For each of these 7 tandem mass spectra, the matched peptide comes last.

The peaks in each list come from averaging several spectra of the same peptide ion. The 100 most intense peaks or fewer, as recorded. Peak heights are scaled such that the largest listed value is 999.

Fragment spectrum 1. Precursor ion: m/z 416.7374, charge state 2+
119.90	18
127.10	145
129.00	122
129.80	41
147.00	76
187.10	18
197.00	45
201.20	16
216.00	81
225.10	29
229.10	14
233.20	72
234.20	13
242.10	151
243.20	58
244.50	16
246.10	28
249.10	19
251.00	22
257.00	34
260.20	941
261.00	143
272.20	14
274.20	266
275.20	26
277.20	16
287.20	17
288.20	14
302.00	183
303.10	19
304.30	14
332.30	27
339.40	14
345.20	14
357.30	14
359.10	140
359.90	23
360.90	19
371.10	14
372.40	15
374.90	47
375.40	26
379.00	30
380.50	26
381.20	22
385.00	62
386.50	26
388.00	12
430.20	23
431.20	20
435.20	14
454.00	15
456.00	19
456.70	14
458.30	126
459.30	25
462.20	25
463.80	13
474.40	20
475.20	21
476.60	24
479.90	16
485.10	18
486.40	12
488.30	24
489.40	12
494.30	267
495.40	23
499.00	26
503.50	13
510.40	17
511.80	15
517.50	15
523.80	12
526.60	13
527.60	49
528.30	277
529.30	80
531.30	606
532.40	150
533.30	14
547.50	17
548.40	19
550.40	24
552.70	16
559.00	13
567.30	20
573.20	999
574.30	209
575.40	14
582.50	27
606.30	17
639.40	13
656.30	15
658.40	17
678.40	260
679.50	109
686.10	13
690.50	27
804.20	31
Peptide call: GPFRDLK
Certainty: 98%
Alternatives: none found
From protein: Mediator of RNA polymerase II transcription subunit 17 (med17, P87306)
Organism: Schizosaccharomyces pombe
Stretches of unproven order: G1-P2
Matched peaks: {"147.00": "y1", "260.20": "y2", "531.30": "y4", "678.40": "y5", "302.00": "b3", "458.30": "b4", "573.20": "b5", "129.00": "y1-H2O", "242.10": "y2-H2O", "127.10": "a2", "274.20": "a3", "459.30": "b4+i", "532.40": "y4+i", "574.30": "b5+i", "679.50": "y5+i"}

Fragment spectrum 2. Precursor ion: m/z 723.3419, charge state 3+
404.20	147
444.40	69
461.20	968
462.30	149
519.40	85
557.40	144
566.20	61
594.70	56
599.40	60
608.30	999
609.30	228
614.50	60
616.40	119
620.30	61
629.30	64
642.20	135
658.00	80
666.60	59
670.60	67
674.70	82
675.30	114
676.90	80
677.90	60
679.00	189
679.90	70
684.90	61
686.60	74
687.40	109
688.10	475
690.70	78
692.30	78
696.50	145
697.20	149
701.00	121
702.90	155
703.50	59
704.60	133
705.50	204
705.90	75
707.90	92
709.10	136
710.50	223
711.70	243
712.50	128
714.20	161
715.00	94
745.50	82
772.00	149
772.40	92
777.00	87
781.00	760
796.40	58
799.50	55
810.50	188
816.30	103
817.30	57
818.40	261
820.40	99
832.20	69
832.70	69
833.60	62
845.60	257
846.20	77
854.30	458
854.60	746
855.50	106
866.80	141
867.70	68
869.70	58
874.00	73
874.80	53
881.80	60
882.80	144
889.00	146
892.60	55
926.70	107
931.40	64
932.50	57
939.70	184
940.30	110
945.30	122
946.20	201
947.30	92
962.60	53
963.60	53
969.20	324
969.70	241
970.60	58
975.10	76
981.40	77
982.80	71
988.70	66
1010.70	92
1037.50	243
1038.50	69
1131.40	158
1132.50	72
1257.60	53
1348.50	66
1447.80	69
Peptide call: GM[Oxidation]ALNLEADTVGC[Carbamidomethyl]VLFGNDR
Certainty: 99%
Alternatives: none found
From protein: ATP synthase subunit alpha, mitochondrial (atp1, P24487)
Organism: Schizosaccharomyces pombe
Stretches of unproven order: G1-L6, T10-V11, G12-C13, D19-R20
Matched peaks: {"404.20": "y3", "461.20": "y4", "608.30": "y5", "820.40": "y7", "1037.50": "y9", "519.40": "y9²⁺", "676.90": "y12²⁺", "777.00": "y14²⁺", "616.40": "b6", "745.50": "b7", "816.30": "b8", "931.40": "b9", "1131.40": "b11", "1348.50": "b13", "674.70": "b13²⁺", "1447.80": "b14", "781.00": "b15²⁺", "854.60": "b16²⁺", "882.80": "b17²⁺", "940.30": "b18²⁺", "557.40": "b11-H2O²⁺", "772.00": "b15-H2O²⁺", "845.60": "b16-H2O²⁺", "462.30": "y4+i", "609.30": "y5+i", "817.30": "b8+i", "1038.50": "y9+i", "1132.50": "b11+i"}

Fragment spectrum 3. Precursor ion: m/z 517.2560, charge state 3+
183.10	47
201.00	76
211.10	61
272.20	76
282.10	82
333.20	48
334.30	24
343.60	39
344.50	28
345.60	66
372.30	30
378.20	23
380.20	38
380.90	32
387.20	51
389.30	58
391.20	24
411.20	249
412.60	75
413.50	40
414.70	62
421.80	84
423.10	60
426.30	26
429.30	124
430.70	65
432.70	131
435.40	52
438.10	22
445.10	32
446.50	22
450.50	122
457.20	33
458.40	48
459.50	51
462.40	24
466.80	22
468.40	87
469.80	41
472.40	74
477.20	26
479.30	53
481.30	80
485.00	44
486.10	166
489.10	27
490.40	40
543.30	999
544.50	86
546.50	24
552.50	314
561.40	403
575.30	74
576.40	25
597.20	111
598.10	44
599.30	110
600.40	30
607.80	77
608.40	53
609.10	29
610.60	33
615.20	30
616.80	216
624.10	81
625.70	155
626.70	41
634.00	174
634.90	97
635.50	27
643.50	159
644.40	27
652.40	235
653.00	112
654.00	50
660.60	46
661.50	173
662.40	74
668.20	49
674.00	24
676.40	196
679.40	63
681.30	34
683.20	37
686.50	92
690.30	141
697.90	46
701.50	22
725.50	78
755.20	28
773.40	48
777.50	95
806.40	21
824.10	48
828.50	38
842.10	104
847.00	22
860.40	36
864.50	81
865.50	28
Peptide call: EVAEWASSFPLADK
Certainty: 99%
Alternatives: none found
From protein: Probable serine hydroxymethyltransferase, cytosolic (SPAC24C9.12c, O13972)
Organism: Schizosaccharomyces pombe
Stretches of unproven order: E1-V2, P10-L11, A12-K14
Matched peaks: {"333.20": "y3", "543.30": "y5", "690.30": "y6", "777.50": "y7", "864.50": "y8", "432.70": "y8²⁺", "468.40": "y9²⁺", "561.40": "y10²⁺", "625.70": "y11²⁺", "661.50": "y12²⁺", "429.30": "b4", "686.50": "b6", "773.40": "b7", "860.40": "b8", "652.40": "y12-H2O²⁺", "411.20": "b4-H2O", "421.80": "b8-H2O²⁺", "552.50": "y10-H2O²⁺ or b10²⁺", "865.50": "y8+i"}

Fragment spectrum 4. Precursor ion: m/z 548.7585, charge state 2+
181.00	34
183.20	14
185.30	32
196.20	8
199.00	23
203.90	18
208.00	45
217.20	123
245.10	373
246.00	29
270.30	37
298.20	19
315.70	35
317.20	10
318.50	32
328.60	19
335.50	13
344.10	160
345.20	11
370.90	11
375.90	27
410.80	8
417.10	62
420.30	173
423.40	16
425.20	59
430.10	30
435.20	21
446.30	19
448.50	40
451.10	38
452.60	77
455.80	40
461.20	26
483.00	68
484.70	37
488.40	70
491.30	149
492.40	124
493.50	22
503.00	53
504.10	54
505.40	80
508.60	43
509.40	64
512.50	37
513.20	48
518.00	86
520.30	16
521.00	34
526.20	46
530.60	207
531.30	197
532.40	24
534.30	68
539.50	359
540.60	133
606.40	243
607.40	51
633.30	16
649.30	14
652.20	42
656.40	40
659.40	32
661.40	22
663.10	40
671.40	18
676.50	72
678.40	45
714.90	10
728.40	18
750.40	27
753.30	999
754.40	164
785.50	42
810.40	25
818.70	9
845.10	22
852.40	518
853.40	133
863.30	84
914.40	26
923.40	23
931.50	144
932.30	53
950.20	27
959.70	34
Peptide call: DEVFWWSK
Certainty: 99%
Alternatives: none found
From protein: NuA4 acetyltransferase complex subunit Tra2 (tra2, Q10064)
Organism: Schizosaccharomyces pombe
Stretches of unproven order: D1-E2, S7-K8
Matched peaks: {"420.30": "y3", "606.40": "y4", "753.30": "y5", "852.40": "y6", "245.10": "b2", "344.10": "b3", "491.30": "b4", "863.30": "b6", "659.40": "b5-H2O", "217.20": "a2 or y2-NH3", "539.50": "precursor-H2O²⁺", "607.40": "y4+i", "754.40": "y5+i", "853.40": "y6+i"}

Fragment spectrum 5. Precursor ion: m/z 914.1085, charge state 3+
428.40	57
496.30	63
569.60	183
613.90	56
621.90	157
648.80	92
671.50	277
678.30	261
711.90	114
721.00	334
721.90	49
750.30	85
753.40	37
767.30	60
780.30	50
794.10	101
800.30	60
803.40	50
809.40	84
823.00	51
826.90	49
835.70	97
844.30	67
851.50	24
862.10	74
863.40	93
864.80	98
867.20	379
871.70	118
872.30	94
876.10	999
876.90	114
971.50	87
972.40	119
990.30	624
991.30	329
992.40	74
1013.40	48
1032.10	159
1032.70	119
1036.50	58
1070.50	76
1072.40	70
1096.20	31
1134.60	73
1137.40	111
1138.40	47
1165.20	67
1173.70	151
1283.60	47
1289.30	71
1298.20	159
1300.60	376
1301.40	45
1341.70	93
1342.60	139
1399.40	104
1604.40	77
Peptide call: GDVPVDHNTPPLVVYM[Oxidation]PNTPWTM[Oxidation]K
Certainty: 90%
Alternatives: none found
From protein: Probable lysophospholipase 2 (plb2, Q9UTH5)
Organism: Schizosaccharomyces pombe
Stretches of unproven order: D2-L12, P17-T19, P20-W21, T22-K24
Matched peaks: {"678.30": "y5", "990.30": "y8", "1137.40": "y9", "569.60": "y9²⁺", "1300.60": "y10", "1399.40": "y11", "750.30": "y12²⁺", "1342.60": "y23²⁺", "621.90": "b12²⁺", "1341.70": "b13", "671.50": "b13²⁺", "721.00": "b14²⁺", "876.10": "b16²⁺", "1032.10": "b19²⁺", "1173.70": "b21²⁺", "1283.60": "y10-NH3", "1070.50": "y18-H2O²⁺", "711.90": "b14-H2O²⁺", "867.20": "b16-H2O²⁺ or b16-NH3²⁺", "972.40": "y8-H2O or b18-H2O²⁺", "991.30": "y8+i", "1138.40": "y9+i", "1301.40": "y10+i"}

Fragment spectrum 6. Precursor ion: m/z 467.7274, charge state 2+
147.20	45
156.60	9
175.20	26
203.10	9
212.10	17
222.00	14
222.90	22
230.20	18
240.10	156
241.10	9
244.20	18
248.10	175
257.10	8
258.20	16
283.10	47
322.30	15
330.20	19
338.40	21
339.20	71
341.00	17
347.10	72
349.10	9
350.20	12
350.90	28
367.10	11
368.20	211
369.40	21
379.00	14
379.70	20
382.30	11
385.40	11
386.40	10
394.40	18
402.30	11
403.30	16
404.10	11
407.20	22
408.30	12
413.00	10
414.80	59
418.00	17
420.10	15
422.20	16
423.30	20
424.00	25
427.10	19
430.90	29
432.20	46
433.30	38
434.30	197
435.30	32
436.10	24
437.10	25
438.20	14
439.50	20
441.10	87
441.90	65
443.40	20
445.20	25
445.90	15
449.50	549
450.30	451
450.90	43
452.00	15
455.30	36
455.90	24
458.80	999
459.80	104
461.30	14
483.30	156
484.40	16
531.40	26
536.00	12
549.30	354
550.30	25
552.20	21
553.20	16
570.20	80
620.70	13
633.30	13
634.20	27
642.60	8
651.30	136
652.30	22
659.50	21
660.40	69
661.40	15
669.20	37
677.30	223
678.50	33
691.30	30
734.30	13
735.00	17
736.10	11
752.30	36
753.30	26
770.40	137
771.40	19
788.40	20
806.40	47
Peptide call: EQQDSVTK
Certainty: 99%
Alternatives: none found
From protein: Uncharacterized protein C458.02c (SPAC458.02c, Q9P3W6)
Organism: Schizosaccharomyces pombe
Stretches of unproven order: E1-Q2, S5-V6
Matched peaks: {"147.20": "y1", "248.10": "y2", "434.30": "y4", "549.30": "y5", "677.30": "y6", "339.20": "y6²⁺", "660.40": "y6-NH3", "240.10": "b2-H2O", "368.20": "b3-H2O", "483.30": "b4-H2O", "570.20": "b5-H2O", "669.20": "b6-H2O", "770.40": "b7-H2O", "458.80": "precursor-H2O²⁺", "369.40": "b3-H2O+i", "435.30": "y4+i", "484.40": "b4-H2O+i", "550.30": "y5+i", "661.40": "y6-NH3+i"}

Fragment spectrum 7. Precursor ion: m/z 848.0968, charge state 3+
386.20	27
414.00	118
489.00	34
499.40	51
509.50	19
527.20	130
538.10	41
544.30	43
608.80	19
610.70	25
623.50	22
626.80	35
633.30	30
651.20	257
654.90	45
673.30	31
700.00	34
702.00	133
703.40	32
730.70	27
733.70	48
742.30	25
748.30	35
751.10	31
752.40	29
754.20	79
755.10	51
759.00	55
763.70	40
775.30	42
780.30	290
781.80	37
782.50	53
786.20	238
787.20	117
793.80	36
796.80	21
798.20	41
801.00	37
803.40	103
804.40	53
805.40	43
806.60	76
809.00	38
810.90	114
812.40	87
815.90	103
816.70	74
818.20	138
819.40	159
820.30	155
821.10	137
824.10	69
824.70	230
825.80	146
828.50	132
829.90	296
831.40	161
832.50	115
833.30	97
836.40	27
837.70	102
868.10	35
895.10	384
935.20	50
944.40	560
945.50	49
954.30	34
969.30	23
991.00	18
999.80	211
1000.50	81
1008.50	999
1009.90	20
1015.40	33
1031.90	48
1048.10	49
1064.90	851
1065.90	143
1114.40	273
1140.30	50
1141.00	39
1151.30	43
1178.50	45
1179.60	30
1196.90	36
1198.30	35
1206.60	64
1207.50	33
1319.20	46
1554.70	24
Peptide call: GEQVIQVDTGIGFLDHMYHALAK
Certainty: 99%
Alternatives: none found
From protein: Imidazoleglycerol-phosphate dehydratase (his5, P40374)
Organism: Schizosaccharomyces pombe
Stretches of unproven order: G1-E2, T9-I11, G12-K23
Matched peaks: {"837.70": "y15²⁺", "895.10": "y16²⁺", "944.40": "y17²⁺", "1008.50": "y18²⁺", "1064.90": "y19²⁺", "1114.40": "y20²⁺", "1178.50": "y21²⁺", "786.20": "y21³⁺", "414.00": "b4", "527.20": "b5", "754.20": "b7", "1140.30": "b11", "828.50": "y15-H2O²⁺", "702.00": "y12²⁺ or y6", "999.80": "y18-NH3²⁺ or y18-H2O²⁺", "755.10": "b7+i"}

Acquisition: Organism(s): Schizosaccharomyces pombe. The spectra were recorded with CID fragmentation. MS2 resolution: low (0.5 m/z tolerance).